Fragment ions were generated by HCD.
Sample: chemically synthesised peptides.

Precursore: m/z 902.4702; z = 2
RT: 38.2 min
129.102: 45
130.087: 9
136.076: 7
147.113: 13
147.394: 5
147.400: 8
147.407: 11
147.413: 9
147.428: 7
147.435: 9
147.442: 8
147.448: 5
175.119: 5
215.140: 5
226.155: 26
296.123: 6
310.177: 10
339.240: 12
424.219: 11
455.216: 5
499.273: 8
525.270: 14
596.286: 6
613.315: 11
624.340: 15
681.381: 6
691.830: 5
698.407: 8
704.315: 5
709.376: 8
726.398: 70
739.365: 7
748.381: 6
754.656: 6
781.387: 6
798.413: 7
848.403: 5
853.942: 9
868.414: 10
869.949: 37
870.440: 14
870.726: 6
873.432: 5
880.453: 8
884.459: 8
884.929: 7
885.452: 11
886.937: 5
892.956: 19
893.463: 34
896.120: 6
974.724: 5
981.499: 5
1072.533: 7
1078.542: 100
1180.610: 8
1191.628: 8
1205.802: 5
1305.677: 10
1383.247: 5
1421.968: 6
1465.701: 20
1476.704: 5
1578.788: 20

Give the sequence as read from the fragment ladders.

Precursor m/z = 902.4702, charge = 2+, neutral mass = 1802.926 Da.

Starting from water plus a proton (19.018), the y series reads from the C-terminus:
y1 147.113: +128.095 = K
y2 310.177: +163.064 = Y
y3 424.219: +114.042 = N
y4 525.270: +101.051 = T
y5 624.340: +99.070 = V
y6 739.365: +115.025 = D
y7 868.414: +129.049 = E
y8 981.499: +113.085 = L/I
y9 1078.542: +97.043 = P
y10 1191.628: +113.086 = L/I
y11 1305.677: +114.049 = N
y12 1465.701: +160.024 = C(+57.02)
y13 1578.788: +113.087 = L/I
Last y -> MH+ (whole peptide): 225.15 = a gap (could be K + P, in either order)

b series, read from the N-terminus, starting from a proton (1.007):
b2 226.155: +225.148 = a gap (could be K + P, in either order)
b3 339.240: +113.085 = L/I
b4 499.273: +160.033 = C(+57.02)
b5 613.315: +114.042 = N
b6 726.398: +113.083 = L/I
b 1180.610: +454.212 = a gap (residues unknown)

The steps fix <225.148>LC(cam)NLPLEDVTNYK, where a mass stands for residues that they leave open. Leu and Ile weigh the same, so both are written L.

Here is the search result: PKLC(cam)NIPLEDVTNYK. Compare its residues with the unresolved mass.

The gap of 225.148 is PK, calculated 225.148.
Total: 1802.924 Da calculated, 1802.926 Da from the precursor.

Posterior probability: 99%
Fragment matches:
147.113 y1
310.177 y2
424.219 y3
525.270 y4
624.340 y5
739.365 y6
868.414 y7
981.499 y8
1078.542 y9
1191.628 y10
1305.677 y11
1465.701 y12
1578.788 y13
853.942 y14²⁺
226.155 b2
339.240 b3
499.273 b4
613.315 b5
726.398 b6
1180.610 b10
129.102 y1-H2O
130.087 y1-NH3
781.387 y13-NH3²⁺
596.286 b5-NH3
709.376 b6-NH3
698.407 a6
893.463 p-H2O²⁺
455.216 PLED internal
136.076 immonium Y